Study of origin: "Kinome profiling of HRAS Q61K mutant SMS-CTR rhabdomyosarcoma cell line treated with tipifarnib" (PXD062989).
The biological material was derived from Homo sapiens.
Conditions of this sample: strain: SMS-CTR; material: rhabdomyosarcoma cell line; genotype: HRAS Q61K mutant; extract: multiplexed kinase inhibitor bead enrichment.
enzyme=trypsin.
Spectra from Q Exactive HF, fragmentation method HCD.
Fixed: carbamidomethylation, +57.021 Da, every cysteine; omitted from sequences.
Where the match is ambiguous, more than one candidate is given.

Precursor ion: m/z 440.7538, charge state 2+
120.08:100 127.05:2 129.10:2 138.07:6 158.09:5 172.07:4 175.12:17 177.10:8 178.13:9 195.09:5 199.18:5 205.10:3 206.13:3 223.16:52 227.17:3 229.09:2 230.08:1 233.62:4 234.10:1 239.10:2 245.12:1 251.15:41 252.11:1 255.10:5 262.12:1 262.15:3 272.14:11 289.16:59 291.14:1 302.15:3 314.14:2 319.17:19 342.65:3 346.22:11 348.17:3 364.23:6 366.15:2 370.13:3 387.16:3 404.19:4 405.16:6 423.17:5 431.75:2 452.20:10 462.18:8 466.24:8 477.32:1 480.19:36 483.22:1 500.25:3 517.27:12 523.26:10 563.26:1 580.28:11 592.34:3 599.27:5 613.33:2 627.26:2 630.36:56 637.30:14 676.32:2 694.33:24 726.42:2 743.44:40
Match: HLIIDNR
Confidence: 99%
PTMs: none
Elemental formula: C38H65N13O11
Precursor error: +0.5 ppm
Intensity explained: 50%
Bond coverage: 6 of 6
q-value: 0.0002
Cleavage: one end was not made by the enzyme
Order not shown by the fragments: none
Ions assigned: [(175.12, "y1"), (289.16, "y2"), (404.19, "y3"), (517.27, "y4"), (630.36, "y5"), (743.44, "y6"), (251.15, "b2"), (364.23, "b3"), (477.32, "b4"), (592.34, "b5"), (158.09, "y1-NH3"), (272.14, "y2-NH3"), (387.16, "y3-NH3"), (500.25, "y4-NH3"), (613.33, "y5-NH3"), (726.42, "y6-NH3"), (346.22, "b3-H2O"), (223.16, "a2"), (431.75, "p-H2O²⁺"), (199.18, "internal-LI-CO"), (227.17, "internal-LI"), (230.08, "internal-DN")]